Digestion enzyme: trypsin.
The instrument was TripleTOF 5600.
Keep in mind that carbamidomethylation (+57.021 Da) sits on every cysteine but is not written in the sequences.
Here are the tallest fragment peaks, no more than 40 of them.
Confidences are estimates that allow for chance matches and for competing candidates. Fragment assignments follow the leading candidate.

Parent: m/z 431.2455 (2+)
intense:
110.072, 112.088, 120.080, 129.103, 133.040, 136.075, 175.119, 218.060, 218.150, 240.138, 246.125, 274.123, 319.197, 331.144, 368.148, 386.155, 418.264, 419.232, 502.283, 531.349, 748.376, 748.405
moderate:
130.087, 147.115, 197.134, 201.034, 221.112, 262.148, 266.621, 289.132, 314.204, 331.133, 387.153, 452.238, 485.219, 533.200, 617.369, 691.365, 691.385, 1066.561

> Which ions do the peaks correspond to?
- y1-H2O, 129.103
- y1-NH3, 130.087
- y1, 147.115
- y2, 218.150
- y3, 319.197
- b3, 331.144
- y4, 418.264
- y5, 531.349
- y6, 691.385
- y7, 748.405

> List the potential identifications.
IGCIVTAK [0.99]

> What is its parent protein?
Aminoacyl tRNA synthase complex-interacting multifunctional protein 1 (Aimp1, P31230), residues 157 to 164.

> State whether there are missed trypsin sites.
No site was missed.